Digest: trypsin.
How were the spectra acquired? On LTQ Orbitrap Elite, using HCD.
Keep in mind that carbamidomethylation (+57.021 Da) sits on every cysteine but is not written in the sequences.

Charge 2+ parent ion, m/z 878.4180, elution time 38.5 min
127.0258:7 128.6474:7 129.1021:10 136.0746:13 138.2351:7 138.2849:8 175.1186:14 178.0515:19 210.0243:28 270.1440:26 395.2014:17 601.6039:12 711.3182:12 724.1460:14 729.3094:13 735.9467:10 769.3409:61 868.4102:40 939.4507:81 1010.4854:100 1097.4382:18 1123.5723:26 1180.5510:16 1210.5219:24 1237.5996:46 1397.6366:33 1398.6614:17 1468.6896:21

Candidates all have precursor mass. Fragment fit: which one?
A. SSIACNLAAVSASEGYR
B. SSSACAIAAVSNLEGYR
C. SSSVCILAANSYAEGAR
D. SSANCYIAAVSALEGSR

Answer A: SSIACNLAAVSASEGYR.

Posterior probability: 99%
Fragment annotation:
175.1186 → y1+ +R
395.2014 → y3+ +GY
769.3409 → y7+
868.4102 → y8+ +V
939.4507 → y9+ +A
1010.4854 → y10+ +A
1123.5723 → y11+ +L
1237.5996 → y12+ +N
1397.6366 → y13+ +C
1468.6896 → y14+ +A
270.1440 → b3-H2O+
729.3094 → b7-NH3+
136.0746 → immonium Y